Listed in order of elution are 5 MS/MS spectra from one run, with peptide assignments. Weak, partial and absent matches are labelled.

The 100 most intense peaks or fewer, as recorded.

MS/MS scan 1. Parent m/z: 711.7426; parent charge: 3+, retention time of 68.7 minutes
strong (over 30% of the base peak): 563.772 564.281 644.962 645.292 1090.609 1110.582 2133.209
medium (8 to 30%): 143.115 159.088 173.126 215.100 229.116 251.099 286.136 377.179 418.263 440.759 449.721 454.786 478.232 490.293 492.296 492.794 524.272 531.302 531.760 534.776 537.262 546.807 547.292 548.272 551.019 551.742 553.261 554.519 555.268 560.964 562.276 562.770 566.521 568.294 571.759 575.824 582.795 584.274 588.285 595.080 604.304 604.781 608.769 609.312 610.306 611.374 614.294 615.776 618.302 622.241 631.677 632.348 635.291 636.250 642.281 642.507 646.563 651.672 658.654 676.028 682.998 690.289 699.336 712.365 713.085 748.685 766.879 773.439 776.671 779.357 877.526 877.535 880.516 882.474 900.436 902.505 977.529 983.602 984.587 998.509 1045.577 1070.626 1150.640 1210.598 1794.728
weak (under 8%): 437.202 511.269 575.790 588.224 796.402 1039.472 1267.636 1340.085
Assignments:
- 418.263: y4
- 773.439: y8
- 983.602: y10
- 492.296: y10(2+)
- 1070.626: y11
- 877.526: b8
- 1150.640: b10
- 575.824: b10(2+)
- 1045.577: b9-H2O
- 2133.209: p
- 492.794: y10(2+) M+1
Suggested sequence: KHNISIIAWSPLAQGVLTGK (confidence 0.90)
PTMs: none | Precursor mass error: -2.2 ppm

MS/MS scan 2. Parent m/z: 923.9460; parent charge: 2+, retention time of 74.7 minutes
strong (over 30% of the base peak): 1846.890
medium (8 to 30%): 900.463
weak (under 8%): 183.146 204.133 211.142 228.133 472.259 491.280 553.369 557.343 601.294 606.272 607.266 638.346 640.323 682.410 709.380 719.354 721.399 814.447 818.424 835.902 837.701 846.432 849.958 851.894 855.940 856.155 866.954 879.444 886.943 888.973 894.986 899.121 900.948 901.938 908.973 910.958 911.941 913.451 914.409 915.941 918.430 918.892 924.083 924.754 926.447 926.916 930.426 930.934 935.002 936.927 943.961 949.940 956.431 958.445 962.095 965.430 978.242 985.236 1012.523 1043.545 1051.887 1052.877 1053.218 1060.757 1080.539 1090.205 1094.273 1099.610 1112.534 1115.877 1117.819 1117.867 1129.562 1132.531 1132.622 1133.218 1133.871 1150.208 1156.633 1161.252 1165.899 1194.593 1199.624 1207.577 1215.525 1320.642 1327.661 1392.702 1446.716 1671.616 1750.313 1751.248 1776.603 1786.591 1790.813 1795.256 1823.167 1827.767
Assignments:
- 607.266: y6
- 1207.577: y11
- 1320.642: y12
- 640.323: b7
- 1846.890: p
Suggested sequence: GVDPGTIIDQIMGNSSDK (confidence 0.60)

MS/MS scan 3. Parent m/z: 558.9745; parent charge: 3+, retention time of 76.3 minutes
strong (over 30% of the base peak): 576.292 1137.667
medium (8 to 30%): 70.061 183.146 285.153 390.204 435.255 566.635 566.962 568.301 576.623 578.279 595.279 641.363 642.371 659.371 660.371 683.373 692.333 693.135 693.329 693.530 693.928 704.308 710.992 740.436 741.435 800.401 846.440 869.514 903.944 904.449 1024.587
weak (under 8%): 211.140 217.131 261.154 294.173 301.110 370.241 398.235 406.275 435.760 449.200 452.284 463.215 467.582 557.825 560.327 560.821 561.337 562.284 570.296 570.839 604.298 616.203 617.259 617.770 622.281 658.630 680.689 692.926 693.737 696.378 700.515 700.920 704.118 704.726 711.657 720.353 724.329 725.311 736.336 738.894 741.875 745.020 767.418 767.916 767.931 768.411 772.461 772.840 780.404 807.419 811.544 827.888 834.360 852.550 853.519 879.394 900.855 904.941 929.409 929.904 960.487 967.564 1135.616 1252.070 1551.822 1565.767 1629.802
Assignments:
- 261.154: y2
- 659.371: y6
- 772.461: y7
- 869.514: y8
- 435.255: y8(2+)
- 449.200: b4
- 562.284: b5
- 641.363: y6-H2O
- 435.760: y8(2+) M+1
- 642.371: y6-H2O M+1
- 660.371: y6 M+1
Suggested sequence: YGVEIPFPIIADVNK (confidence 0.90)
PTMs: none | Precursor mass error: -0.7 ppm

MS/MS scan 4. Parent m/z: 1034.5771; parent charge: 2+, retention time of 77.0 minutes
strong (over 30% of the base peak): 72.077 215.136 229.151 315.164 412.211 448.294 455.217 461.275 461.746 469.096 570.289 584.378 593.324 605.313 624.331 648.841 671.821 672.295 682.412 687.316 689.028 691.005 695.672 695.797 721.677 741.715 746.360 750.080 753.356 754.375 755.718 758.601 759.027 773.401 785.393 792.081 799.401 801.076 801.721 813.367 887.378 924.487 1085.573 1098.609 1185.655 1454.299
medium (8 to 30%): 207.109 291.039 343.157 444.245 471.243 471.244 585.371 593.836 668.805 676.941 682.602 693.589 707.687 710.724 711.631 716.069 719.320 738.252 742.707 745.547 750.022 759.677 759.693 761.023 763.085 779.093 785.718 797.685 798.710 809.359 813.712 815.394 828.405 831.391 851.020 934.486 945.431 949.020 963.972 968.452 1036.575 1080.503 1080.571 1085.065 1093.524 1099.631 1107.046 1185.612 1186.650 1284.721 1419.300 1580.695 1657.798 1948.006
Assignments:
- 1098.609: y10
- 1185.655: y11
- 593.324: y11(2+)
- 1284.721: y12
- 471.244: b4
- 215.136: a2
- 1186.650: y11 M+1
Suggested sequence: ELDLISIVSPNATINVIEK (confidence 0.60)

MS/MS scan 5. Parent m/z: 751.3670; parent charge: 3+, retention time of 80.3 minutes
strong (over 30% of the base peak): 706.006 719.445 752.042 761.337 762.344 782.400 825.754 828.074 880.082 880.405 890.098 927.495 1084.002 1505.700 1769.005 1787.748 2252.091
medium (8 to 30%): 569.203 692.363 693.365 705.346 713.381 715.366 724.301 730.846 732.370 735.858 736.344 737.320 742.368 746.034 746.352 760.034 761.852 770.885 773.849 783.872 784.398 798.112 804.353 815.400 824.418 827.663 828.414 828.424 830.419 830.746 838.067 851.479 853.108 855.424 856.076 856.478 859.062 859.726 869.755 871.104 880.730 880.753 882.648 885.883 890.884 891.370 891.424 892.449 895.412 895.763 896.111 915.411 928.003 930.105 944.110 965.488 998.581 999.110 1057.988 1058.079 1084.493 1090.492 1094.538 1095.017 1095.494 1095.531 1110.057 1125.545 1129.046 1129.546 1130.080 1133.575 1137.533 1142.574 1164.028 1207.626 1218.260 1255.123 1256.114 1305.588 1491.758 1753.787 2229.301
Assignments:
- 965.488: y8
- 1094.538: y9
- 1207.626: y10
- 782.400: y13(2+)
- 824.418: y14-NH3(2+)
- 2252.091: p
Suggested sequence: ETDELTVEQIEDIENSFLK (confidence 0.60)

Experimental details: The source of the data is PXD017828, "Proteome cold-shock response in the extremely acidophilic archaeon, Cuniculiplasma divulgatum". Organism: Cuniculiplasma divulgatum. The study asks how the acidophilic archaeon Cuniculiplasma divulgatum responds to a short cold shock. Triplicate exponential cultures grown at 37 °C were split; one half was placed at 0 °C for 3 h while the other half stayed at 37 °C, and intracellular proteomes were compared by label-free quantification. Recorded for this sample: strain: S5 (JCM 30642T); material: cells; medium: modified DSMZ medium 88. Proteins were digested with trypsin.